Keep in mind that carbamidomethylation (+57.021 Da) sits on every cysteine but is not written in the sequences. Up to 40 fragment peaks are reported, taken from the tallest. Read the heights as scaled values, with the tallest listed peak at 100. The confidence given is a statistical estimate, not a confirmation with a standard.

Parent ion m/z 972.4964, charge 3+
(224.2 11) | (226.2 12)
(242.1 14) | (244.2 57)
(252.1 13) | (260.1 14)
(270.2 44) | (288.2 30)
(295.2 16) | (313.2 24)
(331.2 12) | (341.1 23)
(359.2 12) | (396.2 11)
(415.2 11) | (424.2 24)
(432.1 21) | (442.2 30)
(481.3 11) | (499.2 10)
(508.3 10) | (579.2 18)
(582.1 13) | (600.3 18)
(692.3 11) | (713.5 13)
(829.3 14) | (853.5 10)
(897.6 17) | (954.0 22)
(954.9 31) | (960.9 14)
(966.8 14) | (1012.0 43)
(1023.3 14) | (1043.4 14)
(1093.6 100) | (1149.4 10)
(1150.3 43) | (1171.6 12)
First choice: EGTATGTLYDLGSHIIDQTLHLFGMPK
Reliability: firm
PTMs: none
Elemental formula: C130H203N33O41S
Explained intensity: 63%
Bond coverage: 14 of 26
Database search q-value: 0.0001
Source protein: scyllo-inositol 2-dehydrogenase (NADP(+)) IolW (iolW, O32223)
Location: 176-202
Observed mass: 2914.467 Da
Annotation:
| m/z | ion |
|---|---|
| 244.2 | y2 |
| 432.1 | y4 |
| 579.2 | y5 |
| 692.3 | y6 |
| 829.3 | y7 |
| 1043.4 | y9 |
| 1171.6 | y10 |
| 897.6 | y16 2+ |
| 954.0 | y17 2+ |
| 1012.0 | y18 2+ |
| 1093.6 | y19 2+ |
| 1149.4 | y20 2+ |
| 288.2 | b3 |
| 359.2 | b4 |
| 226.2 | y2-H2O |
| 341.1 | b4-H2O |
| 442.2 | b5-H2O |
| 600.3 | b7-H2O |
| 260.1 | a3 |
| 331.2 | a4 |
| 415.2 | y7 2+ or y4-NH3 |
| 499.2 | b6-H2O or y13-H2O 3+ |
| 966.8 | precursor-H2O 3+ |

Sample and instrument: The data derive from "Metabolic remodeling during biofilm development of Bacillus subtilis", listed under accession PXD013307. Sample source (organism): Bacillus subtilis subsp. subtilis NCIB 3610 = ATCC 6051 = DSM 10. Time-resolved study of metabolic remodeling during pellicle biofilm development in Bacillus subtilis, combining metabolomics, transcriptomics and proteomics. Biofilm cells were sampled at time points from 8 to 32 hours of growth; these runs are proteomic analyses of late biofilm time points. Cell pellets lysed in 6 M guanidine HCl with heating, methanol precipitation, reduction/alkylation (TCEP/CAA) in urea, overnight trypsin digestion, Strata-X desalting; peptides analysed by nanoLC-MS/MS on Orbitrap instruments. Conditions of this sample: strain: NCIB 3610; material: pellicle biofilm cells; time: 32 h. The protein sample was treated with trypsin for digestion. Fragmentation was carried out by HCD. MS2 resolution: low (0.5 m/z tolerance).